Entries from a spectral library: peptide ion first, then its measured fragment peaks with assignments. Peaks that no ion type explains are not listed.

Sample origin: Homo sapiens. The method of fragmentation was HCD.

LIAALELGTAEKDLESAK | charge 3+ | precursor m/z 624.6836
129.102 | 33 <y1-H2O+>
130.086 | 12 <y1-NH3+>
147.113 | 28 <y1+>
199.180 | 100 <a2+>
201.123 | 6 <y2-NH3+>
218.150 | 8 <y2+>
227.175 | 34 <b2+>
256.165 | 30 <IAA internal>
298.213 | 14 <b3+>
300.155 | 5 <ELG internal>
305.182 | 14 <y3+>
314.171 | 12 <ALE internal>
357.213 | 8 <KDL internal>
369.248 | 6 <b4+>
385.208 | 25 <AALE internal>
547.308 | 11 <y5+>
574.793 | 7 <y11++>
631.335 | 17 <y12++>
662.335 | 13 <y6+>
686.850 | 8 <y13-H2O++>
695.857 | 13 <y13++>
787.917 | 7 <y15++>
919.479 | 10 <y8+>
Certainty: 99%

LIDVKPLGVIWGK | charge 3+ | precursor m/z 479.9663
129.102 | 100 <y1-H2O+>
130.086 | 2 <y1-NH3+>
143.117 | 11 <LG-CO internal>
147.112 | 3 <y1+>
159.091 | 11 <imm. W>
171.113 | 3 <LG internal>
183.149 | 2 <PL-CO internal>
187.108 | 11 <y2-NH3+>
199.181 | 58 <a2+>
204.134 | 11 <y2+>
211.143 | 3 <PL internal>
215.103 | 2 <DV internal>
227.175 | 10 <b2+>
228.172 | 8 <VK internal>
229.119 | 2 <ID internal>
268.165 | 2 <PLG internal>
270.182 | 2 <LGV internal>
339.238 | 3 <KPL internal>
367.234 | 9 <PLGV internal>
390.214 | 17 <y3+>
435.265 | 6 <y8++>
499.312 | 18 <y9++>
503.297 | 8 <y4+>
548.847 | 4 <y10++>
606.358 | 11 <y11++>
659.385 | 8 <y6+>
662.903 | 7 <y12++>
666.401 | 6 <PLGVIW internal>
869.523 | 56 <y8+>
935.598 | 2 <b9+>
Certainty: 99%

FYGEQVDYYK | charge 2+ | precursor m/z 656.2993
101.071 | 5 <imm. Q>
102.055 | 7 <imm. E>
120.081 | 91 <imm. F>
129.102 | 18 <y1-H2O+>
130.086 | 10 <y1-NH3+>
136.076 | 100 <imm. Y>
147.113 | 24 <y1+>
159.077 | 28 <GE-CO internal>
187.071 | 23 <GE internal>
283.144 | 86 <a2+>
310.175 | 9 <y2+>
311.139 | 10 <b2+>
315.131 | 6 <GEQ internal>
350.134 | 4 <YGE internal>
368.160 | 5 <b3+>
473.240 | 10 <y3+>
588.268 | 12 <y4+>
687.332 | 6 <y5+>
798.365 | 5 <y6-NH3+>
815.400 | 7 <y6+>
1001.456 | 50 <y8+>
1164.525 | 7 <y9+>
1165.502 | 3 <b9+>
Certainty: 99%

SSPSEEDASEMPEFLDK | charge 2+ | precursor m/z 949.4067
147.113 | 22 <y1+>
157.097 | 7 <SP-CO internal>
167.081 | 13 <SP-H2O internal>
185.093 | 22 <SP internal>
217.082 | 11 <SE internal>
227.102 | 5 <PE internal>
244.129 | 12 <a3+>
259.092 | 7 <EE internal>
262.139 | 23 <y2+>
296.125 | 27 <PSE-H2O internal>
314.134 | 23 <PSE internal>
374.171 | 5 <PEF internal>
375.223 | 18 <y3+>
443.179 | 23 <PSEE internal>
522.295 | 22 <y4+>
558.205 | 41 <PSEED internal>
651.333 | 6 <y5+>
748.389 | 100 <y6+>
853.370 | 21 <y15-H2O++>
862.372 | 67 <y15++>
879.434 | 33 <y7+>
1008.482 | 23 <y8+>
1095.506 | 46 <y9+>
1166.529 | 33 <y10+>
1281.572 | 38 <y11+>
1410.613 | 24 <y12+>
1539.657 | 11 <y13+>
1626.694 | 16 <y14+>
Certainty: 99%